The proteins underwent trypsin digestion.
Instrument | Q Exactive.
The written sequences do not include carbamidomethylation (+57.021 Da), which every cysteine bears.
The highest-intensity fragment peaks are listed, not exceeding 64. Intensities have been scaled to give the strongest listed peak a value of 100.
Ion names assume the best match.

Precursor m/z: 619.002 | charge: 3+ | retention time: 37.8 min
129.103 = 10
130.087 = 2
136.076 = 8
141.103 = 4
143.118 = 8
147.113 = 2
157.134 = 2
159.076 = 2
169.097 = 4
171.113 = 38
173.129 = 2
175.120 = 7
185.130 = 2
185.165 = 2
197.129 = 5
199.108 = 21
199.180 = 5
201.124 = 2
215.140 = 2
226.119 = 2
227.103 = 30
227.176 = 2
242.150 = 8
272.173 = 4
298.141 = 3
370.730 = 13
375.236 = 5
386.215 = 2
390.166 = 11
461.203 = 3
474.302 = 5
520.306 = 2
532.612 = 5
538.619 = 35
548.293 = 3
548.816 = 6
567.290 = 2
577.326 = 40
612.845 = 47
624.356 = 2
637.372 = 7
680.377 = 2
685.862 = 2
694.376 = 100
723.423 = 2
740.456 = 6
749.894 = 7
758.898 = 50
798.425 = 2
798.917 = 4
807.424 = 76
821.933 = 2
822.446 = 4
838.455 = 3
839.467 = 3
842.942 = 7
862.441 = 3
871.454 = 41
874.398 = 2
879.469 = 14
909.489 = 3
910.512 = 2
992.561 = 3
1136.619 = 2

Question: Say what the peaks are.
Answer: 175.120: y1, 272.173: y2, 386.215: y3, 740.456: y6, 370.730: y6^2, 520.306: y9^2, 548.816: y10^2, 577.326: y11^2, 612.845: y12^2, 694.376: y13^2, 758.898: y14^2, 807.424: y15^2, 538.619: y15^3, 842.942: y16^2, 871.454: y17^2, 171.113: b2, 242.150: b3, 624.356: y5-NH3, 723.423: y6-NH3, 838.455: y7-NH3, 909.489: y8-NH3, 1136.619: y11-NH3, 685.862: y13-NH3^2, 749.894: y14-H2O^2, 798.425: y15-H2O^2, 798.917: y15-NH3^2, 862.441: y17-H2O^2, 143.118: a2, 141.103: internal-AP-CO, 157.134: internal-LA-CO, 169.097: internal-AP, 185.130: internal-LA, 199.108: internal-PE-CO, 226.119: internal-GAP, 227.103: internal-PE, 298.141: internal-APE, 390.166: internal-PEY, 461.203: internal-APEY, 136.076: Imm-Y

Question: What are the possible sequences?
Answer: IGAPEYAGGLADVVRNPR
Estimated confidence: very high, 99%
Alternatives: none